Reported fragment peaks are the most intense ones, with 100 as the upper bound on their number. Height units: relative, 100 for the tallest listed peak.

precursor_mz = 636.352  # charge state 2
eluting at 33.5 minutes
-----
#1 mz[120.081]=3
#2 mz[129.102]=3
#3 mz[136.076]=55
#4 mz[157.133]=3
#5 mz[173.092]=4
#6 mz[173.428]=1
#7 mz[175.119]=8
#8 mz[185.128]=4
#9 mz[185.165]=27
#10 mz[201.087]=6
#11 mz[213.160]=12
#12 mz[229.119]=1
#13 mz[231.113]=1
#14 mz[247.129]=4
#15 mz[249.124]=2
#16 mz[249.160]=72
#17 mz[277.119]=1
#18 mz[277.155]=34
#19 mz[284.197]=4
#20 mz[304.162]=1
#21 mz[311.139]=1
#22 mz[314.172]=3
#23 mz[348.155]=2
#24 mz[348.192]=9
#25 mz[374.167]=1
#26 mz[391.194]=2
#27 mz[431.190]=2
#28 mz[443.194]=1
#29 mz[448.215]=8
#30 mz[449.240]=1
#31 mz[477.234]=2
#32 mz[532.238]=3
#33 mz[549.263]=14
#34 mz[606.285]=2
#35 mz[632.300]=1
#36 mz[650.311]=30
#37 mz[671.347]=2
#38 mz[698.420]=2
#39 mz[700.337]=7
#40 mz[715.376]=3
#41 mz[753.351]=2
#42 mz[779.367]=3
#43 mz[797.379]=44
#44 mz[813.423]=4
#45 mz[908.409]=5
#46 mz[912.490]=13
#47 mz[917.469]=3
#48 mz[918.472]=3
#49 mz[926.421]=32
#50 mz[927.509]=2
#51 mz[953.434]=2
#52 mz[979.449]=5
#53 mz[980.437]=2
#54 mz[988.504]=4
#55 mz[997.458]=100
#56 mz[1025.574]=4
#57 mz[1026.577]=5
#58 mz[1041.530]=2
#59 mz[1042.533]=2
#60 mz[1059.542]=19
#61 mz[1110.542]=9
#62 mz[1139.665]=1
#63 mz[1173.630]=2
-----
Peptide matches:
- VIAATNRADILD, moderate, 70%
- anything else, very weak, 30%
Measured neutral mass: 1270.689 Da
Annotated peaks:
* 247.13 = y2 +LD
* 917.47 = y8
* 988.50 = y9 +A
* 1059.54 = y10 +A
* 213.16 = b2 +VI
* 284.20 = b3 +A
* 912.49 = b9
* 1025.57 = b10 +I
* 229.12 = y2-H2O
* 1041.53 = y10-H2O
* 185.17 = a2
* 918.47 = y8 13C
* 1026.58 = b10 13C
* 1042.53 = y10-H2O 13C

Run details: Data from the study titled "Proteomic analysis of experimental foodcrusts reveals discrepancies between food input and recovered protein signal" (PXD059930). Proteolysis was carried out with trypsin. Instrument: Orbitrap Fusion, HCD.